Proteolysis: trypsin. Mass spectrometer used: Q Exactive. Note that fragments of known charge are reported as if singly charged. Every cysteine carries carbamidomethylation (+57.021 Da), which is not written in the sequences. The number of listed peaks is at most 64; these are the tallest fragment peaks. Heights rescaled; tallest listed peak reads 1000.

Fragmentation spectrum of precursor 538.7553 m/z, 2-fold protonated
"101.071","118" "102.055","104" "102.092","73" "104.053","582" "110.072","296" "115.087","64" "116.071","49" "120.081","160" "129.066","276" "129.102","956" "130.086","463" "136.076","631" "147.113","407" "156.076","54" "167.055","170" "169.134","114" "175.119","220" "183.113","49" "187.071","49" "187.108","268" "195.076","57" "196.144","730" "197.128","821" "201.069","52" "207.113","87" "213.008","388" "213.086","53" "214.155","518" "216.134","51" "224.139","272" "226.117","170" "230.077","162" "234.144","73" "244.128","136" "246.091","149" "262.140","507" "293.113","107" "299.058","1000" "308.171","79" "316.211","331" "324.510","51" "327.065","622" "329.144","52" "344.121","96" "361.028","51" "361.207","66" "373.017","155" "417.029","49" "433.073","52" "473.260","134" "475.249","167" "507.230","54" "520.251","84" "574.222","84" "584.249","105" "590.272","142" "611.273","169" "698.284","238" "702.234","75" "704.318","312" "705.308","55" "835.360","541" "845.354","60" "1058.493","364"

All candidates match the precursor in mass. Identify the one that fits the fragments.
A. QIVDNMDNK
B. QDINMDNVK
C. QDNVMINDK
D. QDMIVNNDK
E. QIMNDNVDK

Chosen: E (QIMNDNVDK). Count of matched b and y ions: 3 for A, 2 for B, 2 for C, 2 for D and 7 for E.

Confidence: 99%
Labelled peaks:
ion	m/z
y1-18	129.102
imm M	104.053
y7	835.360
a2	214.155
y2	262.140
y1-17	130.086
y1	147.113
y6	704.318
b2-18	224.139
b6-18	698.284
y4	475.249
y5	590.272
y2-18	244.128
a1	101.071
b5-18	584.249
internal-NDN	344.121
y3	361.207
internal-DNV	329.144